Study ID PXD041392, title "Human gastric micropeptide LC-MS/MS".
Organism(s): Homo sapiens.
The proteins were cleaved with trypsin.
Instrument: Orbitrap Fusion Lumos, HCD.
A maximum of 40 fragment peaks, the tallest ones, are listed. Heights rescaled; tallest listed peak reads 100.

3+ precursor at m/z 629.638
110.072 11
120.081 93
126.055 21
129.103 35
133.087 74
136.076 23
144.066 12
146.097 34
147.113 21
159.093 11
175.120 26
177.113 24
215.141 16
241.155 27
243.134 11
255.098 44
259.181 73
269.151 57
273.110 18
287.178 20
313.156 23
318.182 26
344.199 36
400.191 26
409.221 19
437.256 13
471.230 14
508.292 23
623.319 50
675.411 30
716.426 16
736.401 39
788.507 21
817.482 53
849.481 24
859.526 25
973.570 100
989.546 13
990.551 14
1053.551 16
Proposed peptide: [Acetyl]-TELETAM[Oxidation]GM[Oxidation]IIDVFSR
Reliability: firm
Elemental formula: C80H131N19O29S2
Matched intensity: 32%
Bond coverage: 9 of 15
From protein: Protein S100-P (S100P, P25815)
Neutral mass: 1885.892 Da
Assigned peaks:
ion	m/z
y1 +R	175.120
y3 +FS	409.221
y4 +V	508.292
y5 +D	623.319
y6 +I	736.401
y7 +I	849.481
y9 +GM[Oxidation]	1053.551
b1 +[Acetyl]-T	144.066
b2 +E	273.110
y9-64	989.546
b2-18	255.098
immonium F	120.081
y9-64+i	990.551